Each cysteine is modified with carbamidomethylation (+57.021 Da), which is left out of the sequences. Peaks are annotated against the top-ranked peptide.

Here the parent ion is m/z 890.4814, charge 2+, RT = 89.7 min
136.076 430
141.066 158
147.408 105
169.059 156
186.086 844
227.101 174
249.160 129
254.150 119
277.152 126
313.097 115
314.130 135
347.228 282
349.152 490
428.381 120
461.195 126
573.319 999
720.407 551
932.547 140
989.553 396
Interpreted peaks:
mz,ion
347.228,y(3)
573.319,y(5)
720.407,y(6)
932.547,y(8)
989.553,y(9)
186.086,b(2)
349.152,b(3)
169.059,b(2)-NH3
227.101,PE internal
249.160,YL-CO internal
277.152,YL internal
136.076,imm(Y)
Suggested sequence: ANYLTDLGLVFPESLK [good]
Monoisotopic mass: 1778.9455 Da
Mass error: +1.6 ppm
Protein's organism: Streptococcus pneumoniae
Observed mass: 1778.948 Da
Order not fixed by the main ion series: A1-N2, L4-L7, L9-V10, P12-E13, S14-K16

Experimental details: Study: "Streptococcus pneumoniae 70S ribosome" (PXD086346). Sample: Streptococcus pneumoniae TIGR4. Conditions of this sample: strain: TIGR4; material: purified 70S ribosome; extract: in-gel trypsin digest, three gel slices. Proteins were digested with trypsin. The data come from Q Exactive HF.